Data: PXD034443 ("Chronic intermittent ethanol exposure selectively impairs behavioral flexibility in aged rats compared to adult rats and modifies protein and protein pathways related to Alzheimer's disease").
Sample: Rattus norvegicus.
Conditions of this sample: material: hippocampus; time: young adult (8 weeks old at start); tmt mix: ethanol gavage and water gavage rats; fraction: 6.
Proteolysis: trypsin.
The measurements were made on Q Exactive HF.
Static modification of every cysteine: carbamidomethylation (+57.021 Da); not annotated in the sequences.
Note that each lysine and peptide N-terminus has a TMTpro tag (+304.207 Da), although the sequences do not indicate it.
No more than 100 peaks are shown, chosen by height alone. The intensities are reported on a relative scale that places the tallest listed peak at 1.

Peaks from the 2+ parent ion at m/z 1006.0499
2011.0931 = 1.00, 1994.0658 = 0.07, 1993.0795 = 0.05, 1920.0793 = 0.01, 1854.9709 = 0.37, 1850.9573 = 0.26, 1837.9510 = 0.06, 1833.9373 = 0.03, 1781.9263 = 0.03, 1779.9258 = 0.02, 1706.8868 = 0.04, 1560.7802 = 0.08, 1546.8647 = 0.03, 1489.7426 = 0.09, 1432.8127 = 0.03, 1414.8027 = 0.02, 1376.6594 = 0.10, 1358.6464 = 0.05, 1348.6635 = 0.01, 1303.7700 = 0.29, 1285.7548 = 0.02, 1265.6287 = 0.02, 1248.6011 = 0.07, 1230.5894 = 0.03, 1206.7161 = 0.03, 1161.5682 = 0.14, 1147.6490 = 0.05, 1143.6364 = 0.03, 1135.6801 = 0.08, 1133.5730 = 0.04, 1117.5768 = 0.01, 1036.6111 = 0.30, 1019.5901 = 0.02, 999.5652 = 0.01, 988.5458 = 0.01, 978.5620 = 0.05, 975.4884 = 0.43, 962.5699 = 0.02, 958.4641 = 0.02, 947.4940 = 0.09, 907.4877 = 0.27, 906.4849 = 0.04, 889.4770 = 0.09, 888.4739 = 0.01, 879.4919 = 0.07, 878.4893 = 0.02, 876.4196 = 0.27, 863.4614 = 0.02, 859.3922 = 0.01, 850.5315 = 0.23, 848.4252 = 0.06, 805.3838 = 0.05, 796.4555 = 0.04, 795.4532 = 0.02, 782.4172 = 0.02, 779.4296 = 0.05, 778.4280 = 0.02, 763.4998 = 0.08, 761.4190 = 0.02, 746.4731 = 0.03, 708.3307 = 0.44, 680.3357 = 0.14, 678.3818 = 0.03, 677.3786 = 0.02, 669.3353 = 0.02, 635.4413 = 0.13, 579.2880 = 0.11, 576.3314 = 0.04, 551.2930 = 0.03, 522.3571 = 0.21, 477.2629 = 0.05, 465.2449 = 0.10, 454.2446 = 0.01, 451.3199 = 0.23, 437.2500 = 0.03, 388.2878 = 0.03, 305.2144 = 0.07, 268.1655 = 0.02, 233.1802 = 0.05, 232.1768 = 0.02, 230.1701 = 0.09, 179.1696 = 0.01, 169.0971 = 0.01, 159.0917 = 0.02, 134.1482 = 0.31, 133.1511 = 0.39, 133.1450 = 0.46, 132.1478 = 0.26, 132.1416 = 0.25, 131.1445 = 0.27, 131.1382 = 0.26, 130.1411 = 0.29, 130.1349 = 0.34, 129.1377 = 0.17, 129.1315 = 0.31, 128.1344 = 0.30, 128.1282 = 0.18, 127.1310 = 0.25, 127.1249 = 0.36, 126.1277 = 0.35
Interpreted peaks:
126.1277 reporter ion
127.1249 reporter ion
127.1310 reporter ion
128.1282 reporter ion
128.1344 reporter ion
129.1315 reporter ion
129.1377 reporter ion
130.1349 reporter ion
130.1411 reporter ion
131.1382 reporter ion
131.1445 reporter ion
132.1416 reporter ion
132.1478 reporter ion
133.1450 reporter ion
133.1511 reporter ion
134.1482 reporter ion
159.0917 immonium W
169.0971 int. PA
268.1655 int. PAV
305.2144 intact tag
437.2500 a1
451.3199 y1
454.2446 int. PAVW
465.2449 b1
522.3571 y2
551.2930 a2
579.2880 b2
635.4413 y3
669.3353 int. PAVWSQ
680.3357 a3
708.3307 b3
746.4731 y4-NH3
763.4998 y4
805.3838 b4
848.4252 a5
850.5315 y5
859.3922 b5-NH3
876.4196 b5
947.4940 a6
958.4641 b6-NH3
975.4884 b6
1019.5901 y6-NH3
1036.6111 y6
1133.5730 a7
1135.6801 y7
1161.5682 b7
1206.7161 y8
1230.5894 b8-H2O
1248.6011 b8
1285.7548 y9-H2O
1303.7700 y9
1348.6635 a9
1358.6464 b9-H2O
1376.6594 b9
1414.8027 y10-H2O
1432.8127 y10
1489.7426 b10
1546.8647 y11
1560.7802 b11
2011.0931 precursor
Assignment: CNEPAVWSQLAK (0.99)
PTMs: only the fixed ones | Formula: C77[13C]14H145N19[15N]4O25S | Theoretical neutral mass: 2010.0854 Da | Precursor mass error: -0.1 ppm | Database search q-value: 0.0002 | Protein match: Clathrin heavy chain 1 (Cltc, P11442) | Species: Rattus norvegicus | Residues whose order the peaks leave open: none